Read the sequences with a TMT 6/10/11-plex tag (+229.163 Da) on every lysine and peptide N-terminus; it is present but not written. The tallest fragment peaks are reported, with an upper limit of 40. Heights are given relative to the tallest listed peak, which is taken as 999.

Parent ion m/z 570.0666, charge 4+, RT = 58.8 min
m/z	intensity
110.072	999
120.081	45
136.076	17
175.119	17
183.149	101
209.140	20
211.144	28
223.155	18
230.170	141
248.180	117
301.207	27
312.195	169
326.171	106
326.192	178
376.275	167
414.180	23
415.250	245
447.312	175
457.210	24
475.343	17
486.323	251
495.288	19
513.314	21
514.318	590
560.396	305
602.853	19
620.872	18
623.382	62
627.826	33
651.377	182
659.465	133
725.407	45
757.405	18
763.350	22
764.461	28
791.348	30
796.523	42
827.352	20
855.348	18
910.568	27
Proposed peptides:
- ANVHIPIDM(ox)MNHVLAK [0.50]
- ANVHIPIDMM(ox)NHVLAK [0.45]
The peaks do not settle the modification site.
Species: Equus caballus
Measured neutral mass: 2276.237 Da
Assigned peaks under the best match:
110.072	999	H immonium
120.081	45	?
136.076	17	?
175.119	17	?
183.149	101	int(IP-CO)
209.140	20	?
211.144	28	int(IP)
223.155	18	?
230.170	141	cleaved tag
248.180	117	?
301.207	27	b1
312.195	169	?
326.171	106	int(PID)
326.192	178	b4(2+)
376.275	167	y1
414.180	23	?
415.250	245	b2
447.312	175	y2
457.210	24	?
475.343	17	?
486.323	251	a3
495.288	19	?
513.314	21	?
514.318	590	b3
560.396	305	y3
602.853	19	?
620.872	18	?
623.382	62	a4
627.826	33	?
651.377	182	b4
659.465	133	y4
725.407	45	y11-CH4SO(2+)
757.405	18	y11(2+)
763.350	22	?
764.461	28	b5
791.348	30	?
796.523	42	y5
827.352	20	?
855.348	18	?
910.568	27	y6

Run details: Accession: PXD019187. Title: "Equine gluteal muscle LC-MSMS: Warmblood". Sample origin: Equus caballus. Sample details: strain: Warmblood; material: gluteus medius muscle; mixed groups: myofibrillar myopathy and control horses in one TMT10 set; extract: RIPA buffer protein extract, tryptic peptides. Peptides were generated by digestion with trypsin. Acquisition was done on Q Exactive HF.